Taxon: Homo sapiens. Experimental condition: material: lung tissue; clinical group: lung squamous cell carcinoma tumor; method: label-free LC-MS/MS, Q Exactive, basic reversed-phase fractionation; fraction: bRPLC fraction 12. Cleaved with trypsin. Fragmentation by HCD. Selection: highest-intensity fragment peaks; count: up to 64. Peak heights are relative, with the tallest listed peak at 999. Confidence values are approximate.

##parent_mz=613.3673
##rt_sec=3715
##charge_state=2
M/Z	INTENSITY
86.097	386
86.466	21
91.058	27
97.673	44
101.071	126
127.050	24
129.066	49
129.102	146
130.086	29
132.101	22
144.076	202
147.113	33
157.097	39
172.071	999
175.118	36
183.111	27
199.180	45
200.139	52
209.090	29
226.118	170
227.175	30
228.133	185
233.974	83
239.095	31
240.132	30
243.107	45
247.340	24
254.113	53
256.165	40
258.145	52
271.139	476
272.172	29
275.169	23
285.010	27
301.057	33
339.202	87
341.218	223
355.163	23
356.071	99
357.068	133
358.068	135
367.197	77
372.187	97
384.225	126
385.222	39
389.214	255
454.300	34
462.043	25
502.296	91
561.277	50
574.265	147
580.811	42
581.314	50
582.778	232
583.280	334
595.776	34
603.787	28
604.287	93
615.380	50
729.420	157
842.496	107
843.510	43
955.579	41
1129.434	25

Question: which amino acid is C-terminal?
K = lysine.

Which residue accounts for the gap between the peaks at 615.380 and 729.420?
Measured gap 114.040 versus residue mass 114.043: a match to asparagine (N).

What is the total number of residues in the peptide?
The peptide is 10 residues long.

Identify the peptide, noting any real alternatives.
[Carbamyl]-QVIINLINQK (very strong, 99%)

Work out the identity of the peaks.
imm(L/I) (86.10), imm(Q) (101.07), y(1)-H2O (129.10), y(1)-NH3 (130.09), a(1) (144.08), y(1) (147.11), b(1) (172.07), internal II-CO (199.18), internal IN-CO (200.14), internal II (227.18), internal IN (228.13), internal NQ (243.11), b(2)-NH3 (254.11), y(2)-NH3 (258.15), b(2) (271.14), y(2) (275.17), internal IIN (341.22), b(3)-NH3 (367.20), y(3)-NH3 (372.19), b(3) (384.23), y(3) (389.21), internal IINL (454.30), y(4) (502.30), y(5) (615.38), y(6) (729.42), y(7) (842.50), y(8) (955.58)

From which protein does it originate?
Phosphatidylinositol-3-phosphatase SAC1 (SACM1L, Q9NTJ5), residues 302 to 311.

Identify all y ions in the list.
y1, y2, y3, y4, y5, y6, y7 and y8.

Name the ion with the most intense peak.
At m/z 172.071: b(1), corresponding to the first residue (Q), charge 1+.

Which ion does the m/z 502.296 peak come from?
The peak at m/z 502.296 comes from y(4), that is, the last 4 residues (INQK), charge 1+.